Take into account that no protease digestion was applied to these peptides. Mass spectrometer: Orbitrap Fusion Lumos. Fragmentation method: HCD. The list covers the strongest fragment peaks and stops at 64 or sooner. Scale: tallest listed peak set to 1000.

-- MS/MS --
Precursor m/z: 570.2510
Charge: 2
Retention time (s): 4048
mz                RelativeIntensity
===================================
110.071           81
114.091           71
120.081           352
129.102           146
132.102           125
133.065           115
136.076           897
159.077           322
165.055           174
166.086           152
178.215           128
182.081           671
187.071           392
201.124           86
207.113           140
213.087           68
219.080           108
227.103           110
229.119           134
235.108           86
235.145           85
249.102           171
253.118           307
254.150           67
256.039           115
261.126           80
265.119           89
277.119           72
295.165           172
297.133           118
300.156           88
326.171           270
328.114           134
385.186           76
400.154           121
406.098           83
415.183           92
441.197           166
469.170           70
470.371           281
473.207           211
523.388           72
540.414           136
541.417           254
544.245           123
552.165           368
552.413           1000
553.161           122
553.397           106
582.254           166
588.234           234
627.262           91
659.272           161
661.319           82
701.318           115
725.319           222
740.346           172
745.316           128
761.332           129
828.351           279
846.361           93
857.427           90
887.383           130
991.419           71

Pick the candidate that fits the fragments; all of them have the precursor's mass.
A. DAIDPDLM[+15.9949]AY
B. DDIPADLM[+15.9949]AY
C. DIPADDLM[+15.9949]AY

Pick A, DAIDPDLM[+15.9949]AY. Match counts for b and y ions: 10 for A, 7 for B and 8 for C.

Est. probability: 0.99
Peaks accounted for:
  136.076 imm Y
  182.081 y1
  187.071 b2
  159.077 a2
  253.118 y2
  326.171 internal IDP
  725.319 y6
  473.207 internal PDLM[+15.9949]
  740.346 b7
  441.197 internal IDPD
  328.114 internal DPD
  887.383 b8
  544.245 internal PDLM[+15.9949]A
  400.154 y3
  415.183 b4
  627.262 b6
  300.156 b3
  235.108 y2-H2O
  661.319 y6-CH4SO
Likely interfering peptide: DHSEIYTYI [z=2] - y1 132.102, y2 295.165, b4 469.170, b5 582.254, b6 745.316, b7 846.361